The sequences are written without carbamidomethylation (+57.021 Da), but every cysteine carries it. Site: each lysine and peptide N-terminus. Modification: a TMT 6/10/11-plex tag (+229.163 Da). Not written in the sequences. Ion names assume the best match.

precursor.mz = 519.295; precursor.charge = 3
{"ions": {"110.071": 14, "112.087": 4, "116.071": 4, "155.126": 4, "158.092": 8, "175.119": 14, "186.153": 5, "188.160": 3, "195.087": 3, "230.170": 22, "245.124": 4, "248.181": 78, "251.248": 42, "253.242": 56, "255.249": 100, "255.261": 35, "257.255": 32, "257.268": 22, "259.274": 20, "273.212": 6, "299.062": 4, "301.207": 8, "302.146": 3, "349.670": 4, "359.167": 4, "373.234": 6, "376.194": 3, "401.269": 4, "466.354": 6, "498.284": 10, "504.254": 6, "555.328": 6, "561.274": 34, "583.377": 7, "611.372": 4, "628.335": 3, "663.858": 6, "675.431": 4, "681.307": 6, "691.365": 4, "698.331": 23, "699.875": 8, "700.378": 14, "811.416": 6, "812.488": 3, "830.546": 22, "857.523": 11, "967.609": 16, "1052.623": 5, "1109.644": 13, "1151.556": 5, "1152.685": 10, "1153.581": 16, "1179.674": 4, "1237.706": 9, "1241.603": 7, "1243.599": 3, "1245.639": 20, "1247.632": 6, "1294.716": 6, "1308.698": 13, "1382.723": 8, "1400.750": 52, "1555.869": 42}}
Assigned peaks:
| m/z | ion |
|---|---|
| 110.071 | imm H |
| 112.087 | imm R-NH3 |
| 158.092 | y1-NH3 |
| 175.119 | y1 |
| 230.170 | tag ion |
| 245.124 | y2-NH3 |
| 273.212 | a1 |
| 301.207 | b1 |
| 302.146 | y3-NH3 |
| 555.328 | b6²⁺ |
| 628.335 | y9²⁺ |
| 1109.644 | b6 |
| 1237.706 | b7 |
| 1294.716 | b8 |
| 1555.869 | precursor |
Leading candidate: ADKAQHQGSR 45%
Precursor neutral mass: 1554.863 Da

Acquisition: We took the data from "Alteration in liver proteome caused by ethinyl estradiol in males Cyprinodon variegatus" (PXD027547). The sample under study is from Cyprinodon variegatus. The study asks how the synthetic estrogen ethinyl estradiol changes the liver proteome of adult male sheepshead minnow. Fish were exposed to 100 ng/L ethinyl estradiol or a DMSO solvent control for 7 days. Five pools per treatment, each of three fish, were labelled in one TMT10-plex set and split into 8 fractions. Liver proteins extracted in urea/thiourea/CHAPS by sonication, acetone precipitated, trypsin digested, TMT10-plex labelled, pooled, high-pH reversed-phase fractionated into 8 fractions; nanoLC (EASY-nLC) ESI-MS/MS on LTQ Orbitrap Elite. The sample: run type: fraction series; material: liver; sex: male; TMT mix: 5 ethinyl estradiol 100 ng/L pools and 5 solvent control (DMSO) pools; time: 7 days exposure. The peptides result from digestion with trypsin. Acquisition was done on LTQ Orbitrap Elite.